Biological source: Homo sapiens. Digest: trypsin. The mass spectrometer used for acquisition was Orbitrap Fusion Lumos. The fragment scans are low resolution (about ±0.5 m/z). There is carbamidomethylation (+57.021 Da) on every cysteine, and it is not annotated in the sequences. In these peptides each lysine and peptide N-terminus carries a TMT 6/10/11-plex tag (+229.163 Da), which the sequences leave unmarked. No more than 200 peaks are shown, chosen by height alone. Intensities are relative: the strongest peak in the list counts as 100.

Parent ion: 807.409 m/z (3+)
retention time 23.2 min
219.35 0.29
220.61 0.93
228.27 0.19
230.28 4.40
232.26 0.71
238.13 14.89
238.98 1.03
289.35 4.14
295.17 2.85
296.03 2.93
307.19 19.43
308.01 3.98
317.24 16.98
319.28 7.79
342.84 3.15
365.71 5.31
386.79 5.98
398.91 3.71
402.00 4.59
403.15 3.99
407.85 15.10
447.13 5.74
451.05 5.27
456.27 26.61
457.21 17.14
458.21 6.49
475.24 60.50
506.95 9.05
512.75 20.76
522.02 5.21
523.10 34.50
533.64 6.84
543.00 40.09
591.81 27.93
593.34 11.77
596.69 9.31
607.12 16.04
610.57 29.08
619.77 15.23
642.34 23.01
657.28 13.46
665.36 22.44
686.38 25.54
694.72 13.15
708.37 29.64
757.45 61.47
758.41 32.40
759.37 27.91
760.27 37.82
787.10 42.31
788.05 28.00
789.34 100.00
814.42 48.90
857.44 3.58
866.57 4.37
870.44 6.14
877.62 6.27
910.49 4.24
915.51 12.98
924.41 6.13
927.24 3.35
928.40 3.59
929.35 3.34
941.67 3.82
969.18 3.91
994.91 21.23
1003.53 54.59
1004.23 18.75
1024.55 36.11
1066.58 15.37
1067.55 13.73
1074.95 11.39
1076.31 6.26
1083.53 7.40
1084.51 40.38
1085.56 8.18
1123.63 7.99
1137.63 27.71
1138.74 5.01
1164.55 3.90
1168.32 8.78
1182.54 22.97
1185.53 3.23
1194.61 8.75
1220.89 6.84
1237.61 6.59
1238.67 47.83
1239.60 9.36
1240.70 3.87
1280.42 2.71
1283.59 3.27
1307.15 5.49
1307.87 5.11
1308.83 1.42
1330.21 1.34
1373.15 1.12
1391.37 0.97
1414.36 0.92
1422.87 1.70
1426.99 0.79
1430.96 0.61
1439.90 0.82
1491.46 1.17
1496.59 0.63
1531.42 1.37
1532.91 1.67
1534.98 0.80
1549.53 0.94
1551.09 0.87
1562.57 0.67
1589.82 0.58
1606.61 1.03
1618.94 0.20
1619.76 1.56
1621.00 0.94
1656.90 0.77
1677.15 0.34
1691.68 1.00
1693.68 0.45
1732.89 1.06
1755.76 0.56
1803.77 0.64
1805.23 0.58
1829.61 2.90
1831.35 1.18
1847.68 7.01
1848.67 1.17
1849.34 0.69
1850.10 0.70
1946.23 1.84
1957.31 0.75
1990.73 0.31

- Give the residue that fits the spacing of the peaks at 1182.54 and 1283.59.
  The peaks are 101.05 apart, matching threonine (T) with residue mass 101.05.

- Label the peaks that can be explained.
  y4^2+	238.13
b1	317.24
y7-H3PO4^2+	386.79
b8^2+	407.85
b9^2+	456.27
y4	475.24
b10^2+	512.75
y10-H3PO4^2+ or y9^2+	543.00
y10^2+	591.81
y11-H3PO4^2+	593.34
b12^2+	619.77
y11^2+	642.34
b6	686.38
b7	757.45
b7 M+1	758.41
b8	814.42
y7	870.44
b18-H3PO4^2+	924.41
y20-H2O^2+	994.91
y21-H3PO4^2+	1003.53
y20^2+	1004.23
b10	1024.55
b21-H3PO4^2+	1074.95
y10-H3PO4	1084.51
b21^2+	1123.63
b11	1137.63
b11 M+1	1138.74
y10-H2O	1164.55
y10	1182.54
y11-H3PO4	1185.53
b12	1238.67
b12 M+1	1239.60
y11	1283.59
b16-H3PO4	1619.76
b17-H3PO4	1732.89

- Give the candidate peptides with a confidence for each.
  SPSGGAAGPLLTPSQS[Phospho]LDGSRR
Conf.: 0.95

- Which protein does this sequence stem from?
  BTB/POZ domain-containing protein KCTD12 (KCTD12, Q96CX2), residues 185 to 206.

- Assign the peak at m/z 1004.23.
  Peak at m/z 1004.23, assigned y20^2+: the last 20 residues (SGGAAGPLLTPSQSLDGSRR), charge 2+.

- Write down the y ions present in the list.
  y4, y7, y10, y11 and y20.